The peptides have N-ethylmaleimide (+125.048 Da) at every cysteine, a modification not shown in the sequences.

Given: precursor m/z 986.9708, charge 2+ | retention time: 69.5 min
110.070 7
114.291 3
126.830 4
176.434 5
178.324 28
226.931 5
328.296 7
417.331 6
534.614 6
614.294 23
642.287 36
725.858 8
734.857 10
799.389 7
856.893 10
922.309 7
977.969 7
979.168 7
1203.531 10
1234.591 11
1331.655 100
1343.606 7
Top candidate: FLDEHPGGDEVLFGEVGR [probable]
Mods: none | Elemental formula: C88H129N23O29 | Calculated monoisotopic mass: 1971.9327 Da | Precursor error: -2.8 ppm | Bonds covered: 5 of 17 | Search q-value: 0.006 | Measured neutral mass: 1971.927 Da | Order taken from the database: F1-L2, G7-R18
Explained peaks:
110.070 7 Imm-H
114.291 3 ?
126.830 4 ?
176.434 5 ?
178.324 28 ?
226.931 5 ?
328.296 7 ?
417.331 6 ?
534.614 6 ?
614.294 23 a5
642.287 36 b5
725.858 8 y14-H2O 2+
734.857 10 y14 2+
799.389 7 y15 2+
856.893 10 y16 2+
922.309 7 ?
977.969 7 p-H2O 2+
979.168 7 ?
1203.531 10 ?
1234.591 11 y12
1331.655 100 y13
1343.606 7 ?

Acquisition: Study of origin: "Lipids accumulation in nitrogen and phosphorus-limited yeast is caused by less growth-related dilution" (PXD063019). Species listed for the study: Yarrowia lipolytica and Rhodotorula toruloides. Sample details: strain: IFO0880; material: cells; method: label-free data-dependent acquisition, Orbitrap Fusion Lumos. Peptides were generated by digestion with trypsin. The fragmentation method was HCD.